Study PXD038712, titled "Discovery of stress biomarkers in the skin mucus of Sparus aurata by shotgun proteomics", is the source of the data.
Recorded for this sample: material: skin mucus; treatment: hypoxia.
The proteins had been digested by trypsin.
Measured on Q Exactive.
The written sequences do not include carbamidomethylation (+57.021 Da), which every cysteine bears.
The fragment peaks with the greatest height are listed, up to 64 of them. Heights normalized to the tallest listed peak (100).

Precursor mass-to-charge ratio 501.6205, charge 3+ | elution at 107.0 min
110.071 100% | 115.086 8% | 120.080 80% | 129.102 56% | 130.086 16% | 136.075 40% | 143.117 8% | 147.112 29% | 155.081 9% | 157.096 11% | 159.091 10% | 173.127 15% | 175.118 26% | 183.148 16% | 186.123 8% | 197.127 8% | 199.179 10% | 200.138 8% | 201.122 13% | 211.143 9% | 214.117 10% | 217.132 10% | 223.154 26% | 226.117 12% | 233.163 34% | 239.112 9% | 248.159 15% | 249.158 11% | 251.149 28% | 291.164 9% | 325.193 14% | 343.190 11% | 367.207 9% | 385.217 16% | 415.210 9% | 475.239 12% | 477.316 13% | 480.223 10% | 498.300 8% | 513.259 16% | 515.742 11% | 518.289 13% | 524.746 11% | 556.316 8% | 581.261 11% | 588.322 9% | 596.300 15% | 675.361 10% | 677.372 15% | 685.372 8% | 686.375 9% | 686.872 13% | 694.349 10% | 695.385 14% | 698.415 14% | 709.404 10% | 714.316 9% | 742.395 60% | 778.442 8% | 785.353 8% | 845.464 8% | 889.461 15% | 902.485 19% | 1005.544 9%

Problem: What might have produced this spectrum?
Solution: LYRPFQSLIHTK (prob. 0.99)

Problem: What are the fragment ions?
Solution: [(110.071, "imm(H)"), (120.080, "imm(F)"), (129.102, "y1-H2O"), (130.086, "y1-NH3"), (136.075, "imm(Y)"), (147.112, "y1"), (217.132, "b3 2+"), (248.159, "y2"), (249.158, "a2"), (367.207, "y3-H2O"), (385.217, "y3"), (498.300, "y4"), (677.372, "b5"), (686.375, "y11-H2O 2+"), (686.872, "y11-NH3 2+"), (695.385, "y11 2+"), (698.415, "y6"), (1005.544, "b8")]
Likely also present: IFGPIWNR (2+, m/z 501.78): y1 175.118, y3 475.239, y4 588.322, y5 685.372, y6 742.395, y7 889.461